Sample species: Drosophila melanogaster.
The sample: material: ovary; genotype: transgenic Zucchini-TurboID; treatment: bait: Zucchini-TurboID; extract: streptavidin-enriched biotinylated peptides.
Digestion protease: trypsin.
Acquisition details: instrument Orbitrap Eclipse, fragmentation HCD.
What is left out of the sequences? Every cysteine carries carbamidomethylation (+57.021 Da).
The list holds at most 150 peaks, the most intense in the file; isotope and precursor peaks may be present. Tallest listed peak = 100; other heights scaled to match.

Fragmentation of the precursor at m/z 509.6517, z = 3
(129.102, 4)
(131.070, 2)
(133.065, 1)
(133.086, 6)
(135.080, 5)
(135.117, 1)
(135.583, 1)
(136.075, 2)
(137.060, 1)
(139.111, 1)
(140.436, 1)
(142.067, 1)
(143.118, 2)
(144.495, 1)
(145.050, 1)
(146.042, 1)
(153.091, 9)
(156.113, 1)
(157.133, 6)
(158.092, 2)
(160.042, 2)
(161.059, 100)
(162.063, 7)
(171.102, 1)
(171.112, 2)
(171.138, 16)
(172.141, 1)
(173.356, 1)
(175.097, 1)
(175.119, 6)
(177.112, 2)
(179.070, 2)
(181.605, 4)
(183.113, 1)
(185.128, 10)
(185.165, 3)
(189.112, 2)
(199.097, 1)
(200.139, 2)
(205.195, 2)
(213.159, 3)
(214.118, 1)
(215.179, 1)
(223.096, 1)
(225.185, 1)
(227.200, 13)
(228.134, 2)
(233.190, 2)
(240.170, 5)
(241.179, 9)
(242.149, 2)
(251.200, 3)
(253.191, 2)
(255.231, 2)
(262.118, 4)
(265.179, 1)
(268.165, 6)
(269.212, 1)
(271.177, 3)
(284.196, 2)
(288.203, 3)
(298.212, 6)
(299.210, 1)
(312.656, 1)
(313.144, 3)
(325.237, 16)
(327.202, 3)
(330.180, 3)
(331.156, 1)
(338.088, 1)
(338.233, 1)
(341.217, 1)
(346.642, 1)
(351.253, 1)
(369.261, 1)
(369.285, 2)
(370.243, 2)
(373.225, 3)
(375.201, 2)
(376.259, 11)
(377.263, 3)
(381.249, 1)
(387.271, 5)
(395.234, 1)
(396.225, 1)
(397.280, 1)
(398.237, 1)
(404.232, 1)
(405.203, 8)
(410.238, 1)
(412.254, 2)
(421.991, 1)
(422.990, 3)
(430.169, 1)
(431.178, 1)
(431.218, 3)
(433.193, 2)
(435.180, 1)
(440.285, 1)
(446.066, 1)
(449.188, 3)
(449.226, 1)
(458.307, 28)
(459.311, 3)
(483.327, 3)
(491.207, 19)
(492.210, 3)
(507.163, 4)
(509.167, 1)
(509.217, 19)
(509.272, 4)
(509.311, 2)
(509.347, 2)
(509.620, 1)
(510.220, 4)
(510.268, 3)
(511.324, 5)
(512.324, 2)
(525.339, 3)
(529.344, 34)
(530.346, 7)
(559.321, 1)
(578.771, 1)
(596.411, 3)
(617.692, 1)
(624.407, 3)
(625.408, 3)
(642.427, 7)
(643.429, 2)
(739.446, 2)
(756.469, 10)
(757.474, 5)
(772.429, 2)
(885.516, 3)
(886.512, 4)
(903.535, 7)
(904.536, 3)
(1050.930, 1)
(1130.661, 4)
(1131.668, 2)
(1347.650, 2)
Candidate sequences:
1) LALVGGIFNLAAVLR (99%)
Molecular formula: C72H123N19O17; Theoretical neutral mass: 1525.9344 Da
Labelled peaks:
157.133	a2
158.092	y1-NH3
175.119	y1
185.128	b2
214.118	internal-VGG
228.134	internal-GGI
242.149	internal-AAV
265.179	y5^2
271.177	y2-NH3
284.196	internal-ALV
288.203	y2
298.212	b3
327.202	internal-LVGG
341.217	internal-ALVG
369.261	y3-H2O
369.285	a4
370.243	y3-NH3
375.201	internal-IFN
387.271	y3
397.280	b4
458.307	y4
459.311	y4 13C
483.327	a6
511.324	b6
512.324	b6 13C
529.344	y5
530.346	y5 13C
596.411	a7
624.407	b7
642.427	y6
643.429	y6 13C
739.446	y7-NH3
756.469	y7
757.474	y7 13C
885.516	b9
886.512	y8-NH3
903.535	y8
904.536	y8 13C
1130.661	y11
1131.668	y11 13C